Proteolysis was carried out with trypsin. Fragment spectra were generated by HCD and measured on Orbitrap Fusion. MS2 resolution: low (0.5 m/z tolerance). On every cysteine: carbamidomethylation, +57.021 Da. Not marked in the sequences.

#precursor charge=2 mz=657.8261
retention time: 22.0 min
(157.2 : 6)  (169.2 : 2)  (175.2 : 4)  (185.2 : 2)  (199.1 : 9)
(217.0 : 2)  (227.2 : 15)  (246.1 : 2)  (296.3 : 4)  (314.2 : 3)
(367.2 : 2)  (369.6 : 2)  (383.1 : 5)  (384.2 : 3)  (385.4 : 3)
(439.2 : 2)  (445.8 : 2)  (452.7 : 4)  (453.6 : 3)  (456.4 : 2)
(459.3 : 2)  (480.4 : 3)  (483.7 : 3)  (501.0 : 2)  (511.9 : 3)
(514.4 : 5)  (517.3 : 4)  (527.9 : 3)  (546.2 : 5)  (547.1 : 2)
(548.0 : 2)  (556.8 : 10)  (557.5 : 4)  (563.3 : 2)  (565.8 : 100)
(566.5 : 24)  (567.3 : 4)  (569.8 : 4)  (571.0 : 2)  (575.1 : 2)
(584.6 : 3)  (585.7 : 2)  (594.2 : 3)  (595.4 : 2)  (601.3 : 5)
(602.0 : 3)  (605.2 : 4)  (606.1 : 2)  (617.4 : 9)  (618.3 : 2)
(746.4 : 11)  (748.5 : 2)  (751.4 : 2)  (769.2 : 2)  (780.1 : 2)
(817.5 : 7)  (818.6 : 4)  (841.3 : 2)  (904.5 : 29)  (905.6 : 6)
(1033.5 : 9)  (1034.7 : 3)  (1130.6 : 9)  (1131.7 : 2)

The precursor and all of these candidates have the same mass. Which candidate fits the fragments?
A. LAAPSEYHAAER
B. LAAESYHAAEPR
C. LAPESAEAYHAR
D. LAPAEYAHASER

Best fit: C
The b and y ion matches total 9 for A, 7 for B, 18 for C and 8 for D.

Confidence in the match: confident
Fragment matches:
m/z 175.2: y1
m/z 185.2: b2
m/z 452.7: y8++
m/z 480.4: b5-H2O
m/z 517.3: y9++
m/z 546.2: y4
m/z 547.1: y4 isotope
m/z 556.8: y10-H2O++
m/z 565.8: y10++
m/z 617.4: y5
m/z 618.3: y5 isotope
m/z 746.4: y6
m/z 751.4: b8-H2O
m/z 817.5: y7
m/z 818.6: y7 isotope
m/z 904.5: y8
m/z 905.6: y8 isotope
m/z 1033.5: y9
m/z 1034.7: y9 isotope
m/z 1130.6: y10
m/z 1131.7: y10 isotope